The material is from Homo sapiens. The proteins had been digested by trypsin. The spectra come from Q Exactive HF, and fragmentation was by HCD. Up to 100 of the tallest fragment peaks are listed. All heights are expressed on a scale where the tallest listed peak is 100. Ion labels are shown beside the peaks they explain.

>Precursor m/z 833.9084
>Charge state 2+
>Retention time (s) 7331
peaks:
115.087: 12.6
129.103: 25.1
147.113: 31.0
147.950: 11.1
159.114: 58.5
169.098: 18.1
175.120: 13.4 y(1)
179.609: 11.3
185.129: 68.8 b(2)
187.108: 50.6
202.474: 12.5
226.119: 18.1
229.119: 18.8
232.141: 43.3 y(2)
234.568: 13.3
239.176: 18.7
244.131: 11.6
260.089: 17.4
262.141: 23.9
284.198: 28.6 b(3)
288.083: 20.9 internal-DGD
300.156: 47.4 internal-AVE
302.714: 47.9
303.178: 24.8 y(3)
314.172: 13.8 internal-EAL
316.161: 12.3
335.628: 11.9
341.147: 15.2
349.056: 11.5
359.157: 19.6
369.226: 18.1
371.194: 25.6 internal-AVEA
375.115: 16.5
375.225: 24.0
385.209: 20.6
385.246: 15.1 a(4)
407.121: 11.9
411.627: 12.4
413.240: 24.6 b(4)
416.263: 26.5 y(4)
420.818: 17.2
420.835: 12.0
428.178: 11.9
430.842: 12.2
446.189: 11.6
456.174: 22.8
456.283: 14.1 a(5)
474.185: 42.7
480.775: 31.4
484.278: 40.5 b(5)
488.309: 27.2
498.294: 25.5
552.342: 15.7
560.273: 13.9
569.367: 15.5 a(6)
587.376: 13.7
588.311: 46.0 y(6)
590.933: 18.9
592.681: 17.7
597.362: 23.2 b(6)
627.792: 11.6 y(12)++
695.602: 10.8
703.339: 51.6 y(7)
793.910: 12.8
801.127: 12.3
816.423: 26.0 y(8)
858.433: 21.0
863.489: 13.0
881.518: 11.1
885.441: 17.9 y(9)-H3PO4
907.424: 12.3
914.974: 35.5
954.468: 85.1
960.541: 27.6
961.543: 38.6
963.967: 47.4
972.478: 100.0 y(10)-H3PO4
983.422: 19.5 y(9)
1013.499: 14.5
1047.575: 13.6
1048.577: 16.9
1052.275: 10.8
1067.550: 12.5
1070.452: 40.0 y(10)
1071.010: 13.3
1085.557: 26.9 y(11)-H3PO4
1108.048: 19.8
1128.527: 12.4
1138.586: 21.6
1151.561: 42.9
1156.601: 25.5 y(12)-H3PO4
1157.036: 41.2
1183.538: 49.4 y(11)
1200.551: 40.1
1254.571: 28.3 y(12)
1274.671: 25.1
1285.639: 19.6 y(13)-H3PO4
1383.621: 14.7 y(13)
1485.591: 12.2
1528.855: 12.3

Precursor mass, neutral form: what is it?
It comes to 1665.802 Da, via (m/z − 1.00728) × 2.

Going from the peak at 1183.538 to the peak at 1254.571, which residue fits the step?
The gap comes to 71.033. The residue that fits is alanine (A), residue mass 71.037.

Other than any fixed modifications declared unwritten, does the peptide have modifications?
Yes, the peptide bears phosphorylation on S8.

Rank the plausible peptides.
LAVEALSS[Phospho]LDGDLAGR
Estimated probability: 99%

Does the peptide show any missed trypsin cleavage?
No.